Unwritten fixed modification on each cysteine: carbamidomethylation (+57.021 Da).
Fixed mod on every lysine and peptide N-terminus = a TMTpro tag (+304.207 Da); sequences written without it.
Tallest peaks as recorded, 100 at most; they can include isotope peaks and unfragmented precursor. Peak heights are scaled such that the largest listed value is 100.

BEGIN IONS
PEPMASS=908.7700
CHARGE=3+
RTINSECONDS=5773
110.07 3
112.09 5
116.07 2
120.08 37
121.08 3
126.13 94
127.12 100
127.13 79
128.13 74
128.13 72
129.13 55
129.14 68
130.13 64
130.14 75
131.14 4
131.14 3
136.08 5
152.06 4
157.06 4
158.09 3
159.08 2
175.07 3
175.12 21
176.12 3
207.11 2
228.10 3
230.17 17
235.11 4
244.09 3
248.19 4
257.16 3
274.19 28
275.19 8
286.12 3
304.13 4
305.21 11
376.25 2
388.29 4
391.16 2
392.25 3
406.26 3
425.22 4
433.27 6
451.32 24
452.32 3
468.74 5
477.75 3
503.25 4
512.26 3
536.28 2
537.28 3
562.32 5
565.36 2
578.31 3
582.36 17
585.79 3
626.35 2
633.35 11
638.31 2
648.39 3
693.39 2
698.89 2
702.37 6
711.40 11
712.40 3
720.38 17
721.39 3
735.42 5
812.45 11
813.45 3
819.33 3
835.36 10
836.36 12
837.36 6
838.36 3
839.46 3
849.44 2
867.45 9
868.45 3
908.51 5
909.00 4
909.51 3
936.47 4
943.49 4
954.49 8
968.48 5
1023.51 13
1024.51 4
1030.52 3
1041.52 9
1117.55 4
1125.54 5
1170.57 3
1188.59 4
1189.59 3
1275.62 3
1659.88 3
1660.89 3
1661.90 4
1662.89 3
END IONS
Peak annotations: y1 at 451.32 | y2 at 582.36 | y3 at 711.40 | y4 at 812.45 | y5 at 943.49 | y6 at 1030.52 | y7 at 1117.55 | y9++ at 638.31 | b1 at 433.27 | b3 at 633.35 | b4 at 720.38 | b5 at 867.45 | b6 at 954.49 | b7 at 1041.52 | b8 at 1188.59 | b9 at 1275.62 | y3-H2O at 693.39 | y8-H2O++ at 585.79 | b4-H2O at 702.37 | b5-H2O at 849.44 | b6-H2O at 936.47 | b7-H2O at 1023.51 | b8-H2O at 1170.57 | a5 at 839.46 | internal SS-H2O at 157.06 | internal AS at 159.08 | internal SS at 175.07 | internal SF-CO at 207.11 | internal SF at 235.11 | imm. F at 120.08 | whole tag at 305.21 | reporter ion at 126.13 | reporter ion at 127.12 | reporter ion at 127.13 | reporter ion at 128.13 | reporter ion at 128.13 | reporter ion at 129.13 | reporter ion at 129.14 | reporter ion at 130.13 | reporter ion at 130.14 | reporter ion at 131.14 | reporter ion at 131.14 | imm. F iso1 at 121.08 | y1 iso1 at 452.32 | y3 iso1 at 712.40 | b4 iso1 at 721.39 | y4 iso1 at 813.45 | b5 iso1 at 868.45 | b7-H2O iso1 at 1024.51 | b8 iso1 at 1189.59
Top hit: QEASFSSFSSSSASSMTEMK - confident
Molecular formula: C102[13C]14H184N24[15N]4O42S2
Calculated monoisotopic mass: 2723.2915 Da
Share of listed intensity explained: 79%
Protein's organism: Homo sapiens
Observed mass: 2723.288 Da
Order not fixed by the main ion series: E2-A3, S12-A13

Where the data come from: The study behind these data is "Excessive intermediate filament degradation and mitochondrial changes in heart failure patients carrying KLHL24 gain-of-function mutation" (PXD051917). The biological source of the sample is Homo sapiens. The protein sample was treated with trypsin for digestion. Tandem mass spectra were obtained on Orbitrap Exploris 480 by means of HCD fragmentation.